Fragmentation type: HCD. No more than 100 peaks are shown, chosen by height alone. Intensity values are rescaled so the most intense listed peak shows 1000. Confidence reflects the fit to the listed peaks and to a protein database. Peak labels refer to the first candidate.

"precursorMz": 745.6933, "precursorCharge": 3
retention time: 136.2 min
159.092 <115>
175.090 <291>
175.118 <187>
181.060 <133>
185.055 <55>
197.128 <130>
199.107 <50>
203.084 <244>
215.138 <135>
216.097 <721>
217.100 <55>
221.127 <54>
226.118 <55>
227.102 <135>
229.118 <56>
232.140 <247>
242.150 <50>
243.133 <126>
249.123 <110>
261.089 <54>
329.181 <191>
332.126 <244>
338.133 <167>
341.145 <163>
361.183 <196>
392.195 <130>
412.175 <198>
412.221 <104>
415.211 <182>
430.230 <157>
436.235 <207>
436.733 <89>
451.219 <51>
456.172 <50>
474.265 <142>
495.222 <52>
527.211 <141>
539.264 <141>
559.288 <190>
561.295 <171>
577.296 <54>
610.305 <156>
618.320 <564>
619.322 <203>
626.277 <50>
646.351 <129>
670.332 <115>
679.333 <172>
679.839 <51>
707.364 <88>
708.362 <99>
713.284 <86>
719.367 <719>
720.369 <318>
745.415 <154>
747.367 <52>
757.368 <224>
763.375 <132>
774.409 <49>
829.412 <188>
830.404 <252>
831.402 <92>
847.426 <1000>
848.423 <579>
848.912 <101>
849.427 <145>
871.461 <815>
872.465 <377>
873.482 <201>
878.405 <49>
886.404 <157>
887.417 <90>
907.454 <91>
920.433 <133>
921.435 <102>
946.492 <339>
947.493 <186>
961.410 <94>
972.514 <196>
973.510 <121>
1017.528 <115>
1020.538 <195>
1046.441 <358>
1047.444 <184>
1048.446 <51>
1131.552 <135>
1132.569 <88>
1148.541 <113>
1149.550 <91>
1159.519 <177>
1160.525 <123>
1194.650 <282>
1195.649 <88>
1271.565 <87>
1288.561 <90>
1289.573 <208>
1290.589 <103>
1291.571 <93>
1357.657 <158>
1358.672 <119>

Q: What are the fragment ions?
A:
175.118: y1 +R
232.140: y2 +G
361.183: y3 +E
474.265: y4 +I
561.295: y5 +S
618.320: y6 +G
719.367: y7 +T
847.426: y8 +Q
946.492: y9 +V
1017.528: y10 +A
1357.657: y13 +PEN
679.333: y13++
216.097: b2 +SQ
329.181: b3 +I
430.230: b4 +T
577.296: b5 +F
763.375: b6 +W
878.405: b7 +D
1289.573: b11
829.412: y8-H2O
830.404: y8-NH3
415.211: y8-H2O++
670.332: y13-H2O++
412.221: b4-H2O
559.288: b5-H2O
1271.565: b11-H2O
197.128: int(IT-H2O)
199.107: int(PE-CO)
215.138: int(IT)
221.127: int(TF-CO)
227.102: int(PE)
242.150: int(QI)
243.133: int(IE)
249.123: int(TF)
341.145: int(PEN)
456.172: int(DPEN)
159.092: immonium W
217.100: b2 iso1
619.322: y6 iso1
679.839: y13++ iso1
720.369: y7 iso1
831.402: y8-NH3 iso1
848.423: y8 iso1
849.427: y8 iso2
947.493: y9 iso1

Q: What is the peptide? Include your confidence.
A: SQITFWDPENAVQTGSIEGR
Estimated confidence: almost certain

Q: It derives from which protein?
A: Periodic tryptophan protein 2 homolog (PWP2, Q15269), residues 565 to 584.